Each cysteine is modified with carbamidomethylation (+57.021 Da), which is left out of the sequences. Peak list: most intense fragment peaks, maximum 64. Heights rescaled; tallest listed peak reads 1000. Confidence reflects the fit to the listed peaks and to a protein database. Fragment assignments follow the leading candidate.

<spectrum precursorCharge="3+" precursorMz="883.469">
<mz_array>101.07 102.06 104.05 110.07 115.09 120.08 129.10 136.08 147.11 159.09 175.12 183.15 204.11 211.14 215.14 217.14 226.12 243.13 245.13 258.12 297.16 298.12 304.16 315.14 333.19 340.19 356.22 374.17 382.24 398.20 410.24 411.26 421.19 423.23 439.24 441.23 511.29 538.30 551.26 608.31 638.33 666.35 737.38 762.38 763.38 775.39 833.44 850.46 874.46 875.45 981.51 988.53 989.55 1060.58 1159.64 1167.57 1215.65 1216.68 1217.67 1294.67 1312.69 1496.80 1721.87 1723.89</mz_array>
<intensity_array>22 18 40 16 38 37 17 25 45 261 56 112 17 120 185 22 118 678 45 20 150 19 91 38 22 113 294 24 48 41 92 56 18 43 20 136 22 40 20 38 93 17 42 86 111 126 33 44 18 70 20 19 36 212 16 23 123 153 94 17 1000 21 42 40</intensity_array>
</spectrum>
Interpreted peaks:
- y1+, 147.11
- y2+, 333.19
- y5+, 638.33
- y6+, 775.39
- y7+, 874.46
- y10+, 1215.65
- y10++, 608.31
- y11+, 1312.69
- y13+, 1496.80
- b2+, 243.13
- b3+, 356.22
- y1-H2O+, 129.10
- y11-H2O+, 1294.67
- a2+, 215.14
- int(PL-CO), 183.15
- int(PL), 211.14
- int(LM-CO), 217.14
- int(PQ), 226.12
- int(LM), 245.13
- int(PQA), 297.16
- int(PLE), 340.19
- int(ELM), 374.17
- int(TPQA), 398.20
- int(PQAL), 410.24
- int(LPPM), 439.24
- int(PLET), 441.23
- int(PLETPQ), 666.35
- Q immonium, 101.07
- E immonium, 102.06
- M immonium, 104.05
- H immonium, 110.07
- F immonium, 120.08
- W immonium, 159.09
Sequence: LELMPLETPQALPPMLVHGTFWK, probability 90%
PTMs: none
Formula: C125H194N28O31S2
Bond coverage: 10 of 22
From protein: tRNA 2'-phosphotransferase 1 (TRPT1, Q86TN4)
Location: 113-135
Species: Homo sapiens

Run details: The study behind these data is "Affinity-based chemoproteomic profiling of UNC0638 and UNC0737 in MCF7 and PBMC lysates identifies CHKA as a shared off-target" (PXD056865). Origin (species): Homo sapiens. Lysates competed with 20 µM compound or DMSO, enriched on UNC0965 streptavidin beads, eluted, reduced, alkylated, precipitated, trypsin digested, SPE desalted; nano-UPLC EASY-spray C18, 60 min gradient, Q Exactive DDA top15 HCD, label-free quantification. Recorded for this sample: strain: MCF7; material: whole cell lysate; extract: affinity pull-down on immobilised UNC0965 (biotinylated UNC0638). Protease for the digest: trypsin. For these measurements the instrument was Q Exactive. Where isotope peaks gave a fragment's charge, it was converted to its singly charged m/z.